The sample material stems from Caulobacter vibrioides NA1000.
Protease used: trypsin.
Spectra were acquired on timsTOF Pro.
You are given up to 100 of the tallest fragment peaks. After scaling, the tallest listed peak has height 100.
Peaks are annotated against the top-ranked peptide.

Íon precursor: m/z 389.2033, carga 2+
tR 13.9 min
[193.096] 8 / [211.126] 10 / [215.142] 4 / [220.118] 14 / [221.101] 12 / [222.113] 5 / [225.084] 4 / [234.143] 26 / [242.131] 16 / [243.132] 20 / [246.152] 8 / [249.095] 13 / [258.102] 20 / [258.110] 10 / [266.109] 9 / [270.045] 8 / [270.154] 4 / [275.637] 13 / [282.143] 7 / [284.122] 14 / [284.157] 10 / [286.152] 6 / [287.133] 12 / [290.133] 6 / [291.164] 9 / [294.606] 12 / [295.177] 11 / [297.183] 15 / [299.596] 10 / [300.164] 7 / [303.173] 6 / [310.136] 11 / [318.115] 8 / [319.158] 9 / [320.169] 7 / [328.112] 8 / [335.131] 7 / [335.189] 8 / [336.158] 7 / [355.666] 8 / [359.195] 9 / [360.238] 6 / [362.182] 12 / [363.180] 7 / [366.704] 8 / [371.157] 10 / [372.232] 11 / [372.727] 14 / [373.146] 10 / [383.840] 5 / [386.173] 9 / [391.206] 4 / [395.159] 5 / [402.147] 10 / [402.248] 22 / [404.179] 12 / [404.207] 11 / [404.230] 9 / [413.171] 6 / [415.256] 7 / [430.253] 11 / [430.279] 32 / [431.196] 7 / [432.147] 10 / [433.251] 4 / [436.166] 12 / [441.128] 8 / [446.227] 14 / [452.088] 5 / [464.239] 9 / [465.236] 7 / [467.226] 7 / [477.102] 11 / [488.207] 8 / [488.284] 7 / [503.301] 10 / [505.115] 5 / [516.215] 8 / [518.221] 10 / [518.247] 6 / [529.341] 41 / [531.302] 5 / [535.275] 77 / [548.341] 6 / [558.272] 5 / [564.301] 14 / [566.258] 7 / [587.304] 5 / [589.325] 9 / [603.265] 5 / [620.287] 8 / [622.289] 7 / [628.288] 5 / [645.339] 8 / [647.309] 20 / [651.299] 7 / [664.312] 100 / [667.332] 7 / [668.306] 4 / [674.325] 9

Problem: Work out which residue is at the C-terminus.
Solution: Lysine (K).

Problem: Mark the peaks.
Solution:
mz,ion
234.143,y2
335.189,y3
464.239,y4
535.275,y5
664.312,y6
243.132,b2
446.227,y4-H2O
518.247,y5-NH3
215.142,a2

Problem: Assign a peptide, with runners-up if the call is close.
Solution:
- LEAETSK - 98%

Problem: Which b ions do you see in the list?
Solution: b2.

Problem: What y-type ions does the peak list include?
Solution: y2, y3, y4, y5 and y6.

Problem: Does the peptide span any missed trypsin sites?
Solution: No missed cleavages.

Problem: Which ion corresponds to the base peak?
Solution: At m/z 664.312 the ion is y6, which denotes the last 6 residues (EAETSK), charge 1+.